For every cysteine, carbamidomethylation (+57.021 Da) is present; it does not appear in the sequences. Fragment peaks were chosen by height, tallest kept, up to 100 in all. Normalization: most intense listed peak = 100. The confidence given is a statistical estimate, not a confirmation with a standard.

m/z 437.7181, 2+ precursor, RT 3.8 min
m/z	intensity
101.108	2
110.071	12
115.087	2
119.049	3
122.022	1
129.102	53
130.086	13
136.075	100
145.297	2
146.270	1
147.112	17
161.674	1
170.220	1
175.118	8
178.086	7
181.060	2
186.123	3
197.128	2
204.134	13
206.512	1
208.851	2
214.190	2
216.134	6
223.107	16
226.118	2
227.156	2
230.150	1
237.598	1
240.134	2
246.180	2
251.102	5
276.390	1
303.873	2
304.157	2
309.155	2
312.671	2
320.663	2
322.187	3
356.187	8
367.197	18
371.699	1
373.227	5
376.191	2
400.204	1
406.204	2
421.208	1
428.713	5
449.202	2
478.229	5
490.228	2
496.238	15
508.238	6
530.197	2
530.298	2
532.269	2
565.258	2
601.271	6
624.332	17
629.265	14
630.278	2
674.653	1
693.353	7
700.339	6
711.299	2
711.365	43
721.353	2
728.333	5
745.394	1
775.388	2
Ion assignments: y1 +K at 147.11 | y2 +G at 204.13 | y3 +Y at 367.20 | y4 +E at 496.24 | y5 +K at 624.33 | y5++ at 312.67 | y6 +S at 711.37 | y6++ at 356.19 | b2 +YS at 251.10 | b4 +KE at 508.24 | y1-H2O at 129.10 | y1-NH3 at 130.09 | y2-H2O at 186.12 | y4-H2O at 478.23 | y5-NH3++ at 304.16 | y6-H2O at 693.35 | b4-H2O at 490.23 | b6-NH3 at 711.30 | a2 at 223.11 | parent-H2O++ at 428.71 | internal SK at 216.13 | internal KEY at 421.21 | imm K at 101.11 | imm Y at 136.08
Top hit: YSKEYGK [confident, 99%]
Formula: C40H59N9O13 | Explained intensity: 74% | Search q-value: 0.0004 | Source protein: IST1 homolog (IST1, P53990) | Taxon: Homo sapiens | Residues the ladder does not order: none

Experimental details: The sample originates from Homo sapiens. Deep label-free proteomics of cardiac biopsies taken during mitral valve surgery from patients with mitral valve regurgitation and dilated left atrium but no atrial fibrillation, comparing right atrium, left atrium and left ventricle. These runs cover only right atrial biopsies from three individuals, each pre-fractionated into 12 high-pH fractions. The enzyme used for digestion was trypsin. Instrument and fragmentation method: Q Exactive, HCD.